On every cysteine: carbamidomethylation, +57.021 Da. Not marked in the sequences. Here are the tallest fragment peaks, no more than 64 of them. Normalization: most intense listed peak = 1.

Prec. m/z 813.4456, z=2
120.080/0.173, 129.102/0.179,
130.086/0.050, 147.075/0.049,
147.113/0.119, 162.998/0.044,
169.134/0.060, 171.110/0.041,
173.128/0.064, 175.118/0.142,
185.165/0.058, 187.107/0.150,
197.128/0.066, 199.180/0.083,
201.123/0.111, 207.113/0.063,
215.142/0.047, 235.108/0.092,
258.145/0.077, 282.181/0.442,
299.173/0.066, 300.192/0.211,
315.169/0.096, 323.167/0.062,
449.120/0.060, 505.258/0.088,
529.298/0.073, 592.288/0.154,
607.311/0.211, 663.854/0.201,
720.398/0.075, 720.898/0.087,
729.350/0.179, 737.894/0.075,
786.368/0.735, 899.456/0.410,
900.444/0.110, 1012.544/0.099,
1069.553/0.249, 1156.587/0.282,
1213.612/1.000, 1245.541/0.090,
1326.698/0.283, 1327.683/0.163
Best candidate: VSIIGSGLIGHSGMAAR
Certainty: confident
Molecular formula: C69H120N22O21S | Monoisotopic mass: 1624.8719 Da | Error: +2.9 ppm | Bond coverage: 12 of 16 | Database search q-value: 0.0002 | Residues whose order the peaks leave open: V1-S2, G13-A16
Ions assigned:
173.13,int(SI-CO)
175.12,y1
187.11,b2
201.12,int(SI)
258.15,int(IGS)
282.18,b3-H2O
300.19,b3
315.17,int(IGSG)
505.26,y5
592.29,y6
607.31,y13++
663.85,y14++
720.40,y15++
720.90,y15++ M+1
729.35,y7
786.37,y8
899.46,y9
1012.54,y10
1069.55,y11
1156.59,y12
1213.61,y13
1326.70,y14

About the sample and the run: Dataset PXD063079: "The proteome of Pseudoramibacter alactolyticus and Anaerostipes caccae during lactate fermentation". Organisms in this study: Anaerostipes caccae and Pseudoramibacter alactolyticus. Experimental condition: material: cells; time: mid-exponential phase. Digestion protease: trypsin. Measured on Q Exactive (HCD).